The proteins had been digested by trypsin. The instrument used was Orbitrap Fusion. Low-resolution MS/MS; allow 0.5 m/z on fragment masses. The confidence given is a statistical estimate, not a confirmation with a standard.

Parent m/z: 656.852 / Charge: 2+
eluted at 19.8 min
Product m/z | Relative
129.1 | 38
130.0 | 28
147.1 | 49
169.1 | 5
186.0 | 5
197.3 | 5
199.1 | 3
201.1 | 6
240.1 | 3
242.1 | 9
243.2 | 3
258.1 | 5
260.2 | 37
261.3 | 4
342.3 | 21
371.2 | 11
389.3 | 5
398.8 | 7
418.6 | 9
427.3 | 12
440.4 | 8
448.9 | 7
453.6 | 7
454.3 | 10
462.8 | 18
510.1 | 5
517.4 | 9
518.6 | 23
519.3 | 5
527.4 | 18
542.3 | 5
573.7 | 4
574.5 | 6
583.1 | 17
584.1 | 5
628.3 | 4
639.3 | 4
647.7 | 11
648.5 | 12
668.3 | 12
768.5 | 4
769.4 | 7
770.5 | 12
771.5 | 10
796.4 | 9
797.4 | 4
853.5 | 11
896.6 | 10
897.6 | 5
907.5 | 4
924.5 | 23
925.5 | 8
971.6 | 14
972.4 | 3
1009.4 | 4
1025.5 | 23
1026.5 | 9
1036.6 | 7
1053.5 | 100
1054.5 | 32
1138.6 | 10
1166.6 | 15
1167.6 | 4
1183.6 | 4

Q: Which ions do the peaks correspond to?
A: 129.1 is y(1)-H2O; 147.1 is y(1); 169.1 is b(2)-NH3; 186.0 is b(2); 242.1 is y(2)-H2O; 260.2 is y(2); 342.3 is b(3); 371.2 is y(3)-H2O; 389.3 is y(3); 427.3 is b(8)++; 462.8 is b(9)++; 517.4 is y(5); 527.4 is b(10)++; 647.7 is precursor-H2O++; 668.3 is b(6); 768.5 is a(7); 796.4 is b(7); 797.4 is b(7) iso1; 853.5 is b(8); 907.5 is b(9)-NH3; 924.5 is b(9); 925.5 is b(9) iso1; 971.6 is y(9); 972.4 is y(9) iso1; 1025.5 is a(10); 1036.6 is b(10)-NH3; 1053.5 is b(10); 1054.5 is b(10) iso1; 1138.6 is a(11); 1166.6 is b(11); 1167.6 is b(11) iso1

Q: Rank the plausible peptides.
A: GQRPTQQGAEIK (firm, 99%)

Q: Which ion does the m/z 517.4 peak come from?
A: Ion: y(5). m/z: 517.4. Corresponds to the last 5 residues (GAEIK), charge 1+.

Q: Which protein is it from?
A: Beta-Ig-H3/fasciclin (MSMEI_5061, I7FJJ8), residues 153 to 164.

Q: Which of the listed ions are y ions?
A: y1, y2, y3, y5 and y9.